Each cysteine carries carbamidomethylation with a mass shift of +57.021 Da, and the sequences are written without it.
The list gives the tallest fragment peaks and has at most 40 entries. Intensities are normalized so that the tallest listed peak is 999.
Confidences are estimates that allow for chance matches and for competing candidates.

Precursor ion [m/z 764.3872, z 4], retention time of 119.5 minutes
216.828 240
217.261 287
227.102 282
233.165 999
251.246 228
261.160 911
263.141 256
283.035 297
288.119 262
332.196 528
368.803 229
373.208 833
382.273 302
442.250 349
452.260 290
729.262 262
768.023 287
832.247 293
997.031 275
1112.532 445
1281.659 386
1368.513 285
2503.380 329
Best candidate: IFAVAESLGGYESLAEHPAIMTHASVPEK
Posterior probability: 60%
Close rivals: none in contention
Neutral mass: 3053.520 Da
Peaks accounted for: y3 = 373.21, y21(2+) = 1112.53, b2 = 261.16, b3 = 332.20, a2 = 233.17, int. PE = 227.10, int. AES = 288.12

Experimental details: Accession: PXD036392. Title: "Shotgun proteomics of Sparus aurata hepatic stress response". Species of origin: Sparus aurata. Protease used: trypsin. Instrument used: Q Exactive.